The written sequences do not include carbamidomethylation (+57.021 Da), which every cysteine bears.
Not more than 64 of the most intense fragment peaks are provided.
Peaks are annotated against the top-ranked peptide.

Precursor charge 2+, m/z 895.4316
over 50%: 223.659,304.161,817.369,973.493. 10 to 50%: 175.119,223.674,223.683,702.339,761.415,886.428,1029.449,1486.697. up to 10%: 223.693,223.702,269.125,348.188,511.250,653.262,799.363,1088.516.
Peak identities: 175.119 = y1 +R, 304.161 = y2 +E, 761.415 = y6, 973.493 = y8 +PD, 1088.516 = y9 +D, 702.339 = b6, 817.369 = b7 +D, 1029.449 = b9 +PD, 1486.697 = b13, 269.125 = b2-17, 799.363 = b7-18, 886.428 = prec-18(2+)
Suggested sequence: ERLTSDDPDLTKDER, probable, 90%
Mods: none
Molecular formula: C72H120N22O31
Calculated monoisotopic mass: 1788.8490 Da
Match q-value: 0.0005
Protein: Dual specificity protein phosphatase 4 (KK1_023066, A0A151T0U4)
Taxon: Cajanus cajan
Neutral mass: 1788.849 Da
Residues the ladder does not order: E1-D6, P8-D9, L10-D13

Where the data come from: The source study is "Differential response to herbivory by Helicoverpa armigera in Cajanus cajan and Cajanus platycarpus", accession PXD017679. The sample under study is from Cajanus cajan. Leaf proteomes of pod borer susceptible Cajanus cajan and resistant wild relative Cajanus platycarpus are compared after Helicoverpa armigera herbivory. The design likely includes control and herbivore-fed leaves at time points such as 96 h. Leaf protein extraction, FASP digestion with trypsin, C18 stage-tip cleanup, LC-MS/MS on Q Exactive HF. Sample conditions: material: leaf. Proteolytic enzyme: trypsin. MS instrument: Q Exactive HF.